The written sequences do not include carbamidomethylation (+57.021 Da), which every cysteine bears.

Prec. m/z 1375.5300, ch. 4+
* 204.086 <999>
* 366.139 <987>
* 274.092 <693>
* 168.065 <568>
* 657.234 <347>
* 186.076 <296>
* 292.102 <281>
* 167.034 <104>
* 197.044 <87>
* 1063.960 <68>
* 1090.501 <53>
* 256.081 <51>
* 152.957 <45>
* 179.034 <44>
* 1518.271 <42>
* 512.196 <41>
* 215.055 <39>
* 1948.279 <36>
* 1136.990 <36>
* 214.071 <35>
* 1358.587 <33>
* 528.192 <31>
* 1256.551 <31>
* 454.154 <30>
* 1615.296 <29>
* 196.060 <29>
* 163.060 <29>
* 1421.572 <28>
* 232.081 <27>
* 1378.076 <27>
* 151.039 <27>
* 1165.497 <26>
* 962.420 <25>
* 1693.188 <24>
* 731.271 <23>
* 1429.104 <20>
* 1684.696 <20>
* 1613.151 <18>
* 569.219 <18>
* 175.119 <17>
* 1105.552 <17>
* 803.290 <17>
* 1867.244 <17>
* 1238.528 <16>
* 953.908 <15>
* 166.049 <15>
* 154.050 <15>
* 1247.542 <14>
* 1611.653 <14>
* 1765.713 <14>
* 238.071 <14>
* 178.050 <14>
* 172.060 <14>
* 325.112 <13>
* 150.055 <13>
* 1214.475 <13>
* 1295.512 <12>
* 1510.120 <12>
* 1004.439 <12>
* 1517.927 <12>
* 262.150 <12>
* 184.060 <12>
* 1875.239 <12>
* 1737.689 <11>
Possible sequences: no peptide assigned
Observed mass: 5498.091 Da

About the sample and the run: Proteolysis was carried out with trypsin. The spectra were recorded with HCD fragmentation.